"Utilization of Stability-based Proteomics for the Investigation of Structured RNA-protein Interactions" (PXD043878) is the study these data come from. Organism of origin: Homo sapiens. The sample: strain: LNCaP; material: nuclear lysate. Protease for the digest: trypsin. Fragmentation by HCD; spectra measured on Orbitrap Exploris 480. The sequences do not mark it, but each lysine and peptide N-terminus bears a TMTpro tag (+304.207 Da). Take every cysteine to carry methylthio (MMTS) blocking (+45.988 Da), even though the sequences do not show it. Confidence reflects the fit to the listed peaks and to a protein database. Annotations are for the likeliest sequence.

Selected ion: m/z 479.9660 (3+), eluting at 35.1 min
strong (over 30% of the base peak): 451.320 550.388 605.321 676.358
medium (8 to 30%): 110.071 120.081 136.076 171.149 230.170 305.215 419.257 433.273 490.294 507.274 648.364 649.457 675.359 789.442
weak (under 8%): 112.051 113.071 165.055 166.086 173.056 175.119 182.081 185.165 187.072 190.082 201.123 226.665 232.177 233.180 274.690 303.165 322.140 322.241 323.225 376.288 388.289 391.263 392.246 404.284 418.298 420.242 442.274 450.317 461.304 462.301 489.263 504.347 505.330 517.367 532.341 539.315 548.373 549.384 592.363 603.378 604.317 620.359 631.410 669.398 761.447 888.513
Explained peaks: internal AD at 187.072, tag ion at 305.215, a1 at 391.263, b1 at 419.257, y1 at 451.320, a2 at 462.301, b2 at 490.294, y2 at 550.388, b3 at 605.321, a4 at 648.364, y3 at 649.457, b4 at 676.358, a5 at 761.447, b5 at 789.442, b6 at 888.513
Candidate: NADAIVVK
Confidence in the match: 99%
PTMs: only the fixed ones; Theoretical neutral mass: 1436.8848 Da; Error: -6.0 ppm; Share of listed intensity explained: 61%; Cleavages seen: 7 of 7; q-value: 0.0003; Protein: Staphylococcal nuclease domain-containing protein 1 (SND1, Q7KZF4); Organism: Homo sapiens; Measured neutral mass: 1436.876 Da; Peptide ends: one end was not made by the enzyme